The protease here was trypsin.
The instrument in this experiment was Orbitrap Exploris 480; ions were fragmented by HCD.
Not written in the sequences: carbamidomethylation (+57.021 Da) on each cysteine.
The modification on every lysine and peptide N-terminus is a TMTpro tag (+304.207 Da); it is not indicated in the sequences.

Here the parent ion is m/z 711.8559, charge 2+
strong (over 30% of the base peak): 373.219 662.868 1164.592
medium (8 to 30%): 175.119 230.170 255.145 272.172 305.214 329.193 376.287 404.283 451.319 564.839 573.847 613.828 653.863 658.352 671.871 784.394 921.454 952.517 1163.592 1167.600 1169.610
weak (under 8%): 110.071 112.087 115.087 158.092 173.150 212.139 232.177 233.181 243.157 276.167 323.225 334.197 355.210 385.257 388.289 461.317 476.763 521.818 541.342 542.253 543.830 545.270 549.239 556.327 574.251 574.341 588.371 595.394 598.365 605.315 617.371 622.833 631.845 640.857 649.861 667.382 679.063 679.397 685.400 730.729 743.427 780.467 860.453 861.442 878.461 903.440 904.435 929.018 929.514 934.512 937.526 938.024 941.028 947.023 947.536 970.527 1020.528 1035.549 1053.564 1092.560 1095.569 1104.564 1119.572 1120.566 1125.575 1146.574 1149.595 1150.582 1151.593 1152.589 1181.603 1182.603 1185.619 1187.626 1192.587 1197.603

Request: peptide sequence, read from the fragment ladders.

The precursor at m/z 711.8559 with charge 2+ has a neutral mass of 1421.697 Da.

With water plus a proton (19.018) as the starting point, the y ladder from the C-terminus reads:
y1 175.119: +156.101 = R
y2 272.172: +97.053 = P
y3 373.219: +101.047 = T
y5 545.270: +172.051 = a gap consistent with D + G
y6 658.352: +113.082 = L/I
The last y ion falls 764.35 short of MH+, which corresponds to residues left unassigned

b series read N-terminus first; origin at a proton (1.007):
b1 404.283: +403.276 = V with the terminal +304.21
b2 541.342: +137.059 = H
b3 598.365: +57.023 = G

Joining the ladders at b 598.365 and y 658.352: 166.99 = S(+79.97)

Combined: VHGS[+79.9663]L[172.051 Da]TPR. These steps give only the mass of each gap. Each L may be isoleucine.

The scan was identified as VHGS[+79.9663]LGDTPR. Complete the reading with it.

Gap 172.051 -> GD (172.048)
The peptide's calculated mass is 1421.699 Da.

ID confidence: almost certain, 99%
Fragment assignments:
175.12 → y1
272.17 → y2
373.22 → y3
545.27 → y5
658.35 → y6
404.28 → b1
541.34 → b2
598.37 → b3
158.09 → y1-NH3
255.15 → y2-NH3
355.21 → y3-H2O
784.39 → y8-H3PO4
921.45 → y9-H3PO4
667.38 → b4-H3PO4
780.47 → b5-H3PO4
952.52 → b7-H3PO4
476.76 → b7-H3PO4++
1053.56 → b8-H3PO4
376.29 → a1
662.87 → parent-H3PO4++
110.07 → immonium H
112.09 → immonium R-NH3
305.21 → cleaved tag